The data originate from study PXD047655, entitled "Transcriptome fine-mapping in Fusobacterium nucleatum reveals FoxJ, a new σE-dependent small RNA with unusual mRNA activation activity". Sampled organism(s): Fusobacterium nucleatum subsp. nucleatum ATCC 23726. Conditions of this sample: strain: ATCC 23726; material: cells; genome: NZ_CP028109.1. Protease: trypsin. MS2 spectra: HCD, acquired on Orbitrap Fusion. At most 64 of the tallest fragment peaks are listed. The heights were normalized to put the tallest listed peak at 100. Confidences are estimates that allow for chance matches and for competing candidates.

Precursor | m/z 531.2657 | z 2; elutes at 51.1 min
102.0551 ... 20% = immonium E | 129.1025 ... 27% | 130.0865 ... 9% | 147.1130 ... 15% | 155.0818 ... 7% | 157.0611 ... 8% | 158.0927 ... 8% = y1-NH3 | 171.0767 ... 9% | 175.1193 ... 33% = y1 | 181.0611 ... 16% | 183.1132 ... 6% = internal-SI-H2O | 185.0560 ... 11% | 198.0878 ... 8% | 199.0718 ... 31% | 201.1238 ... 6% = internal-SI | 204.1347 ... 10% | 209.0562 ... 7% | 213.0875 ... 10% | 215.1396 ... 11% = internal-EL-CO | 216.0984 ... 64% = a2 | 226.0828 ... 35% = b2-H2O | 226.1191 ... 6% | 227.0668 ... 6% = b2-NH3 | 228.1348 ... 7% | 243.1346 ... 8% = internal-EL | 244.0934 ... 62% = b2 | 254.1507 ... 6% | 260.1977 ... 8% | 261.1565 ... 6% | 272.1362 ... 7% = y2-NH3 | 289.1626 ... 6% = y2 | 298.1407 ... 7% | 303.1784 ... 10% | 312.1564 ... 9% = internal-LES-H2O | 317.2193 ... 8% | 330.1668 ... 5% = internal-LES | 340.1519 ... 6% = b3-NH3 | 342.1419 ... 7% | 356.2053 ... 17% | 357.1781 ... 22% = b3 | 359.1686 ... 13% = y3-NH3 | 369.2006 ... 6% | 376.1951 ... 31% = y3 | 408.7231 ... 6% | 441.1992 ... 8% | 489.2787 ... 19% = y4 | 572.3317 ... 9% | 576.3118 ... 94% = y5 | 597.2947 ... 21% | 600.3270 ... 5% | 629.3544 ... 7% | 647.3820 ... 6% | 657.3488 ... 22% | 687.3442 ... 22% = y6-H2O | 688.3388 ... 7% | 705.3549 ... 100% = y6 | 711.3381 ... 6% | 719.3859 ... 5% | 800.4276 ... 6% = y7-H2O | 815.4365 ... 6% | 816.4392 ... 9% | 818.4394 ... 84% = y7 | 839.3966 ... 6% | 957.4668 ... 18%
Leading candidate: NELESISNR
Match probability: 99%
Modified residues: none
Chemical formula: C42H72N14O18
Error: +1.8 ppm
Explained intensity: 63%
Bonds covered: 7 of 8
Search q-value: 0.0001
Observed mass: 1060.517 Da
Probably mixed in: RAGAPFGPGANPMHGR/3 at m/z 531.60, with b4 356.21, y3 369.20, y5 597.29, b6 600.33, b7 657.35, y6 711.34, y8 839.40